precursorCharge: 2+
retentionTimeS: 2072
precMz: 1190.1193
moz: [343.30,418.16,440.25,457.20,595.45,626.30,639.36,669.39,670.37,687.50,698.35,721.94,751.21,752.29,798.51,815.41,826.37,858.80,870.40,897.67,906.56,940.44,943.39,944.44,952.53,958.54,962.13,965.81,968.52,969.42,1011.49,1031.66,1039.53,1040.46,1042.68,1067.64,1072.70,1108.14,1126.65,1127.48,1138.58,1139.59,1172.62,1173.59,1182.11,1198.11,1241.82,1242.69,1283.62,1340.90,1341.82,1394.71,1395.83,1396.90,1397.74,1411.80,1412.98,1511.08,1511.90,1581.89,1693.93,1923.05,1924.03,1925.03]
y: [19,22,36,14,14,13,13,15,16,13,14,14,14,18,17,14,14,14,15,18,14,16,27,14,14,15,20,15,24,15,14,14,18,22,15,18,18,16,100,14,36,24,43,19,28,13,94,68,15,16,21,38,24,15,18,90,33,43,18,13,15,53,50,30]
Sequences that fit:
#1 KDVNPDEAVAVGAAVQGQVLGGER: secure, 99%
Formula: C100H167N31O36
Precursor error: +2.1 ppm
Matched intensity: 54%
Ions assigned: b3 343.30, y4 418.16, b4-NH3 440.25, b4 457.20, b6 669.39, b7 or y8-NH3 798.51, y8 815.41, a9 940.44, y9 943.39, y9 13C 944.44, y20++ 962.13, b9 968.52, b9 13C 969.42, a10 1011.49, b10 1039.53, y10 1042.68, b11 1138.58, b11 13C 1139.59, y13 1241.82, y13 13C 1242.69, y14 1340.90, y15 1411.80, y15 13C 1412.98, y16 1511.08, y16 13C 1511.90, y17 1581.89, y18-NH3 1693.93, y20 1923.05, y20 13C 1924.03

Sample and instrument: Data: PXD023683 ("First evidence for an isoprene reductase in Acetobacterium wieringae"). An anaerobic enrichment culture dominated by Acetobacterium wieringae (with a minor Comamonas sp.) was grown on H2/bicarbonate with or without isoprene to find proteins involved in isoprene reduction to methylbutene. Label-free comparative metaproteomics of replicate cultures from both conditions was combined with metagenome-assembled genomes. Conditions of this sample: organism: enrichment culture (Acetobacterium wieringae and Comamonas sp.); material: cells; medium: H2/bicarbonate minimal medium; treatment: no isoprene; time: 10 days. The digesting enzyme was trypsin. Acquisition: HCD on Orbitrap Fusion Lumos. Expect fragment mass errors of up to 0.5 m/z.